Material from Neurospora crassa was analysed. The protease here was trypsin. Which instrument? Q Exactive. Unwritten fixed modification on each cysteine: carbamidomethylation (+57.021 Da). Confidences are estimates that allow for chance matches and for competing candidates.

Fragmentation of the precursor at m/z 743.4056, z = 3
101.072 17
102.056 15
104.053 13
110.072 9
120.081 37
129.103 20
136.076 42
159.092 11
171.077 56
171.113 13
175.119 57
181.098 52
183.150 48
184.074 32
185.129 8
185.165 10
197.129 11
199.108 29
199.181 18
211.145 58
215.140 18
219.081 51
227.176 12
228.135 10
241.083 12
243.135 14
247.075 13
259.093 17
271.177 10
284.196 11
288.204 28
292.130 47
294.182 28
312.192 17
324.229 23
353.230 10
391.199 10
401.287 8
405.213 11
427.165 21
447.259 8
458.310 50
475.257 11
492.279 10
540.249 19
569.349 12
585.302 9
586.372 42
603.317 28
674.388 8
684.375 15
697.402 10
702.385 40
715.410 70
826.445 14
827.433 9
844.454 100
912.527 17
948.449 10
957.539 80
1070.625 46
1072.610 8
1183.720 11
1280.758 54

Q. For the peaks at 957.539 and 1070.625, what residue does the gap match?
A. The separation is 113.086, consistent with leucine or isoleucine (L/I) at residue mass 113.084.

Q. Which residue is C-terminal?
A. Arginine [R].

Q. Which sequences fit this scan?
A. DMPTIYQVPLLLEEQGLLR
Match confidence: 99%

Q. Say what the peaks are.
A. {"844.454": "y7", "957.539": "y8", "715.410": "y6", "211.145": "internal PL", "175.119": "y1", "1280.758": "y11", "181.098": "internal PT-18", "219.081": "a2", "458.310": "y4", "183.150": "internal PL-28", "292.130": "internal YQ", "1070.625": "y9", "136.076": "imm Y", "586.372": "y5", "702.385": "internal PTIYQV", "199.108": "internal PT", "294.182": "internal PTI-18", "603.317": "internal PTIYQ", "288.204": "y2", "324.229": "internal PLL", "427.165": "b4-18", "540.249": "b5-18", "199.181": "internal LL-28", "215.140": "internal TI", "101.072": "imm Q", "312.192": "internal PTI", "259.093": "internal EE", "102.056": "imm E", "826.445": "y7-18", "243.135": "internal LE", "171.113": "internal GL", "247.075": "b2", "104.053": "imm M", "227.176": "internal LL", "241.083": "internal EE-18", "475.257": "internal PTIY", "284.196": "internal GLL", "405.213": "internal IYQ", "197.129": "internal VP", "697.402": "y6-18", "228.135": "internal QV", "391.199": "internal YQV", "948.449": "b8", "271.177": "y2-17", "827.433": "y7-17", "401.287": "y3"}

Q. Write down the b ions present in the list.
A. b2 and b8.

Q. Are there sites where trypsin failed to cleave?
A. None were missed.

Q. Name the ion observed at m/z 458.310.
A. The ion y4 accounts for m/z 458.310: the last 4 residues (GLLR), charge 1+.